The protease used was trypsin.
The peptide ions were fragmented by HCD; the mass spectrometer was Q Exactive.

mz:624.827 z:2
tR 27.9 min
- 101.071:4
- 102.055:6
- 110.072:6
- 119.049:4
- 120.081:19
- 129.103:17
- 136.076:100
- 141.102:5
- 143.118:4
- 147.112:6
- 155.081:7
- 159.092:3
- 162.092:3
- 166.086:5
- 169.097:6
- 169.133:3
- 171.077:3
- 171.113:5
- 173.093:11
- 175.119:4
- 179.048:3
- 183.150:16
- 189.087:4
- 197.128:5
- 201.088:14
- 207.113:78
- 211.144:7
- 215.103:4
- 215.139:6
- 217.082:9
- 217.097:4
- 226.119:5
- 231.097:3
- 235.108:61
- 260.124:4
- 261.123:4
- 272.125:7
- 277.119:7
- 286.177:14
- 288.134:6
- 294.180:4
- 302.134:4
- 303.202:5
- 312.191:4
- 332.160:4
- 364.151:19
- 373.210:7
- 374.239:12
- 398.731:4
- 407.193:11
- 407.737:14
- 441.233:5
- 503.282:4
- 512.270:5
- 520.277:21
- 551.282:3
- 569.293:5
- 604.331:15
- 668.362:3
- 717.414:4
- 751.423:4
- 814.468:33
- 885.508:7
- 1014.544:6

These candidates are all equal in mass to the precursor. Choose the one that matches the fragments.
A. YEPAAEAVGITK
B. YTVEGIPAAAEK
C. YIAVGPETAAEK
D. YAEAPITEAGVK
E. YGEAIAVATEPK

Which one? D, YAEAPITEAGVK.

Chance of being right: 99%
Fragment assignments:
- y1, 147.112
- y3, 303.202
- y4, 374.239
- y5, 503.282
- y6, 604.331
- y7, 717.414
- y8, 814.468
- y8 2+, 407.737
- y9, 885.508
- y10, 1014.544
- b2, 235.108
- b3, 364.151
- y1-H2O, 129.103
- y3-NH3, 286.177
- y8-H2O 2+, 398.731
- b2-H2O, 217.097
- a2, 207.113
- int. AP-CO, 141.102
- int. AP, 169.097
- int. AE-CO, 173.093
- int. PI-CO, 183.150
- int. IT-H2O, 197.128
- int. AE, 201.088
- int. PI, 211.144
- int. IT, 215.139
- int. TE, 231.097
- int. AEA, 272.125
- int. PIT-H2O, 294.180
- int. TEA, 302.134
- int. PIT, 312.191
- int. PITE, 441.233
- int. PITEA, 512.270
- int. PITEAG, 569.293
- imm. E, 102.055
- imm. Y, 136.076